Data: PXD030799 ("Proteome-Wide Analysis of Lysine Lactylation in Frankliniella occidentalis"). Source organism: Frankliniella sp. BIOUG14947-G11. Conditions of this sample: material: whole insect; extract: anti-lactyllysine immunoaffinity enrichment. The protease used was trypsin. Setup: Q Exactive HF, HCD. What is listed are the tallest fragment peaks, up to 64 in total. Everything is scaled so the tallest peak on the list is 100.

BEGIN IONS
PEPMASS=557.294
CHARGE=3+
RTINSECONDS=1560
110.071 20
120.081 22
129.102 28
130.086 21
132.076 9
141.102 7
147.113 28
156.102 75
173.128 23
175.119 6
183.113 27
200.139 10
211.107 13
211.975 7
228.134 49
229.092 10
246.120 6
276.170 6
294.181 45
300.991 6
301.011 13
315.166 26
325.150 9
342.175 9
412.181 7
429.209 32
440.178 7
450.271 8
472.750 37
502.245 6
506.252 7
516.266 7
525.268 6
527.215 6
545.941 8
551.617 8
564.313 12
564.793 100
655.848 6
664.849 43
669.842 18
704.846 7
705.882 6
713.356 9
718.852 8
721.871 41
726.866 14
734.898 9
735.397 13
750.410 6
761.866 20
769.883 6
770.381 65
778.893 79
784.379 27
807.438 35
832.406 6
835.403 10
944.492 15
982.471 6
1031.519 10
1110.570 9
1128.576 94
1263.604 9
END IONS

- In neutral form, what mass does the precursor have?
  Mass (neutral) 1668.860 Da, computed as (m/z − 1.00728) × 3.

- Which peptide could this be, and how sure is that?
  INNK(lac)PSHGSVNGVFK (good, 90%)

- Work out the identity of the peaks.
  110.07 immonium H; 120.08 immonium F; 129.10 y1-H2O; 130.09 y1-NH3; 147.11 y1; 200.14 a2; 211.11 b2-NH3; 228.13 b2; 229.09 NN internal; 276.17 y2-H2O; 294.18 y2; 315.17 NK(lac) internal; 325.15 b3-NH3; 342.18 b3; 429.21 NNK(lac) internal; 450.27 y4; 472.75 y9++; 516.27 y10++; 525.27 b4-NH3; 551.62 prec-NH3+++; 564.31 y5; 564.79 y11++; 655.85 y12-H2O++; 664.85 y12++; 713.36 y13-NH3++; 721.87 y13++; 750.41 y7; 769.88 y14-H2O++; 770.38 y14-NH3++; 778.89 y14++; 807.44 y8; 944.49 y9; 1031.52 y10; 1110.57 y11-H2O; 1128.58 y11